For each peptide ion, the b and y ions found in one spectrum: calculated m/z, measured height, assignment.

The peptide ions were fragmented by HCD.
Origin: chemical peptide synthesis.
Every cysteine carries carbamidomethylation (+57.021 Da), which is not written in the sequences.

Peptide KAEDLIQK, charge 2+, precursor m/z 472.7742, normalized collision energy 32
(147.1128 100) = y1
(200.1394 11) = b2
(275.1714 26) = y2
(329.1819 5) = b3
(388.2554 11) = y3
(444.2089 26) = b4
(501.3395 11) = y4
(557.2930 47) = b5
(616.3665 11) = y5
(670.3770 42) = b6
(745.4091 32) = y6
(816.4462 79) = y7

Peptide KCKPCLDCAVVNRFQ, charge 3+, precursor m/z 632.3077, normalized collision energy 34
(147.0764 73) = y1
(289.1329 17) = b2
(294.1448 5) = y2
(417.2278 8) = b3
(450.2459 8) = y3
(451.7148 8) = b7++
(564.2889 43) = y4
(567.2487 6) = b9++
(663.3573 100) = y5
(674.3113 5) = b5
(762.4257 57) = y6
(787.3953 7) = b6
(803.8951 13) = y13++
(833.4628 40) = y7
(883.9104 6) = y14++
(902.4222 9) = b7
(993.4935 22) = y8
(1108.5204 12) = y9
(1221.6045 5) = y10

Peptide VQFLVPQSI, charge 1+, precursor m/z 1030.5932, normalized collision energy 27
(228.1343 9) = b2
(347.1925 2) = y3
(375.2027 19) = b3
(444.2453 100) = y4
(488.2867 34) = b4
(543.3137 6) = y5
(587.3552 16) = b5